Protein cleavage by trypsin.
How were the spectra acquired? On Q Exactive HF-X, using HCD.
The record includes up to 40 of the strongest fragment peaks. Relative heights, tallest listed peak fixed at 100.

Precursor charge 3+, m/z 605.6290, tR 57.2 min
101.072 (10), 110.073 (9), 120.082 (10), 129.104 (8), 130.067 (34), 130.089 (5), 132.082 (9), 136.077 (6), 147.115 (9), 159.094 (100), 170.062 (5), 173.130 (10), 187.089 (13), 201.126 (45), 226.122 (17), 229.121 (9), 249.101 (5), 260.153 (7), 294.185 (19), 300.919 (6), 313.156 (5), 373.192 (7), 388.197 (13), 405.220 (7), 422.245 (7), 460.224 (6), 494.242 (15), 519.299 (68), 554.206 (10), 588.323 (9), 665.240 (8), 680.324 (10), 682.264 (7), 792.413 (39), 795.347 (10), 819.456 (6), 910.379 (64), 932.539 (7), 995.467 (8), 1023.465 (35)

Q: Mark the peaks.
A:
147.115: y1 +K
294.185: y2 +F
422.245: y3 +Q
519.299: y4 +P
260.153: y4++
792.413: y6 +WS
229.121: b2 +DI
494.242: b4 +QH
680.324: b5 +W
795.347: b6 +D
910.379: b7 +D
1023.465: b8 +L
129.104: y1-H2O
130.089: y1-NH3
405.220: y3-NH3
588.323: y5-H2O
388.197: y6-NH3++
201.126: a2
995.467: a8
226.122: internal PQ
313.156: internal SPQ
373.192: internal PQF
460.224: internal SPQF
554.206: internal HWDD
101.072: Q immonium
110.073: H immonium
120.082: F immonium
159.094: W immonium

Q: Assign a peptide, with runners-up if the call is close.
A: DIQHWDDLWSPQFK
Estimated probability: 99%

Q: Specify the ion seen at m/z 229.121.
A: The ion at m/z 229.121 is b2, corresponding to the first 2 residues (DI), charge 1+.

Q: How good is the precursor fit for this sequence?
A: Compared with the calculated m/z (605.6214), the error amounts to +12.5 ppm.

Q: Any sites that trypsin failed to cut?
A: No, none.